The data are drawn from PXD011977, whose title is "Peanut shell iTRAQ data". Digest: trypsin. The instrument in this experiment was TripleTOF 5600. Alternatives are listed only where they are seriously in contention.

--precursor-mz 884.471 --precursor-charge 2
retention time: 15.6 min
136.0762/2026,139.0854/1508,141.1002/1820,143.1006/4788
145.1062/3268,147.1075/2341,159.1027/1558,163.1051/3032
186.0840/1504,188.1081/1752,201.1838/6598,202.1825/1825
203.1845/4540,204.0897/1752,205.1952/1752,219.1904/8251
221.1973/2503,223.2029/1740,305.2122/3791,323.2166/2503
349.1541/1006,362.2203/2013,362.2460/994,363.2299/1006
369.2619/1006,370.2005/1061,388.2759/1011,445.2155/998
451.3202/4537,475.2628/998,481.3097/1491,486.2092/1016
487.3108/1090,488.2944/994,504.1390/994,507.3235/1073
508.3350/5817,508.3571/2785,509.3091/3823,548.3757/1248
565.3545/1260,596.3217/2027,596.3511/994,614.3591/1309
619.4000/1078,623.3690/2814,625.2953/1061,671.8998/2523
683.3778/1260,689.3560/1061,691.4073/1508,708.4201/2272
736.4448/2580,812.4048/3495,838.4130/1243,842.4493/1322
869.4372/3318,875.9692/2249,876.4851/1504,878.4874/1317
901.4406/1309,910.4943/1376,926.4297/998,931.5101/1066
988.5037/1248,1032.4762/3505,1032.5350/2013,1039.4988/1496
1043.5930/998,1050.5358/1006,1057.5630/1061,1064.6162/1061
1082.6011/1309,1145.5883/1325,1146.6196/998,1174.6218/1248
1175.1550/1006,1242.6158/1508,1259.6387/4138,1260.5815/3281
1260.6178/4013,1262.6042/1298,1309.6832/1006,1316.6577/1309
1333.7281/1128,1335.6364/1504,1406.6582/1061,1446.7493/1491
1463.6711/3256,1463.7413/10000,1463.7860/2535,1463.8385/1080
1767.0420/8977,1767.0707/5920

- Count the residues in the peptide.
  A total of 11 residues.

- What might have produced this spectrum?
  (+304.21)-GFSSEGYIDGK(+304.21) 99%

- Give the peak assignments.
  508.3350 -> y2; 451.3202 -> y1; 1259.6387 -> y9; 1260.6178 -> b9; 509.3091 -> b2; 305.2122 -> intact tag; 1032.4762 -> b7; 812.4048 -> b5; 869.4372 -> b6; 623.3690 -> y3; 736.4448 -> y4; 875.9692 -> p-NH3^2+; 136.0762 -> immonium Y; 1242.6158 -> b9-H2O; 481.3097 -> a2; 1145.5883 -> b8; 683.3778 -> b4